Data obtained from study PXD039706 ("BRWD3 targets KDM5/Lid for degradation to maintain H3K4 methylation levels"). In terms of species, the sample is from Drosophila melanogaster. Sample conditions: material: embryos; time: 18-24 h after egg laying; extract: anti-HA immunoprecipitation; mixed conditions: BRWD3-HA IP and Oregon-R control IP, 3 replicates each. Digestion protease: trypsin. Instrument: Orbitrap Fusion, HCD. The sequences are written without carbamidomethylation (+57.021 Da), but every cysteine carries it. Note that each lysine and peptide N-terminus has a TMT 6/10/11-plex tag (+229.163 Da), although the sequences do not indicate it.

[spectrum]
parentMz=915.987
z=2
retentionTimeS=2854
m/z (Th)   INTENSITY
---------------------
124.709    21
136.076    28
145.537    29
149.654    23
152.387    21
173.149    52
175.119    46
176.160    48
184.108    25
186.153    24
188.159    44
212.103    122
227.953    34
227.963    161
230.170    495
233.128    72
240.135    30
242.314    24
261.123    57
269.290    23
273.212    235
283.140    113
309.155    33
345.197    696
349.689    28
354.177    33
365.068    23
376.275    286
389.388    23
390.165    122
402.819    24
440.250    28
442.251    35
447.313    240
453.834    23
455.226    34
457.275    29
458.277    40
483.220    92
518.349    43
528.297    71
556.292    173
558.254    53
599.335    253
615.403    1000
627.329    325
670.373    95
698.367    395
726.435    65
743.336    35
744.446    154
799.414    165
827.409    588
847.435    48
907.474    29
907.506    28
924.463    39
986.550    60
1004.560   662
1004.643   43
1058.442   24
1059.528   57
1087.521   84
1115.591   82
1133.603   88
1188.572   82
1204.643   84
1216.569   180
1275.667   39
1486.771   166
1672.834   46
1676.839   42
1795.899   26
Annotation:
376.275,y1 +K
447.313,y2 +A
518.349,y3 +A
615.403,y4 +P
744.446,y5 +E
907.506,y6 +Y
1004.560,y7 +P
1133.603,y8 +E
1204.643,y9 +A
1275.667,y10 +A
1486.771,y12 +PN
345.197,b1 +D
442.251,b2 +P
556.292,b3 +N
627.329,b4 +A
698.367,b5 +A
827.409,b6 +E
924.463,b7 +P
1087.521,b8 +Y
1216.569,b9 +E
726.435,y5-18
986.550,y7-18
1115.591,y8-18
528.297,a3
599.335,a4
670.373,a5
799.414,a6
1059.528,a8
1188.572,a9
907.474,precursor-17^2
184.108,internal PN-28
212.103,internal PN
233.128,internal PY-28
240.135,internal PAA
261.123,internal PY
283.140,internal PNA
354.177,internal PNAA
390.165,internal EPY
483.220,internal PNAAE
558.254,internal PYEPA
136.076,imm Y
230.170,tag ion
Interpretation: DPNAAEPYEPAAK
Conf.: 99%
Calculated mass: 1829.9565 Da
Backbone bonds with an ion: 12 of 12
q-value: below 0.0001
Protein match: Asparagine--tRNA ligase, cytoplasmic (AsnRS, Q9V434)
Observed mass: 1829.959 Da